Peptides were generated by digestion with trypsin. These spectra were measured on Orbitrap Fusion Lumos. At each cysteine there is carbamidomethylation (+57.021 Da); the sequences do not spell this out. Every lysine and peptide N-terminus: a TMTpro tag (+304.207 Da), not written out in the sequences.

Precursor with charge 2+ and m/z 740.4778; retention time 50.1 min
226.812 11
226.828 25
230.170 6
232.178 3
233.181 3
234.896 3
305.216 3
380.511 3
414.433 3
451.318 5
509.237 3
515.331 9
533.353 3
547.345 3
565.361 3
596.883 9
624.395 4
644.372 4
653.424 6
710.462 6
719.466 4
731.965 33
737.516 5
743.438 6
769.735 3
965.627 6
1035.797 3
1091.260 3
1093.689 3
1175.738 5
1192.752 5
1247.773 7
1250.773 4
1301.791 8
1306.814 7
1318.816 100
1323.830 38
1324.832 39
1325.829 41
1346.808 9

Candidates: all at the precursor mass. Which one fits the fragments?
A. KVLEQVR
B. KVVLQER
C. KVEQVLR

KVEQVLR, labeled C. How many b and y ions match? 4 for A, 4 for B and 10 for C.

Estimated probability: 0.99
Peak labels: 305.216 = intact tag, 515.331 = y4, 547.345 = b4++, 596.883 = b5++, 644.372 = y5, 653.424 = b6++, 731.965 = p-NH3++, 737.516 = b1, 743.438 = y6, 965.627 = b3, 1093.689 = b4, 1175.738 = b5-NH3, 1192.752 = b5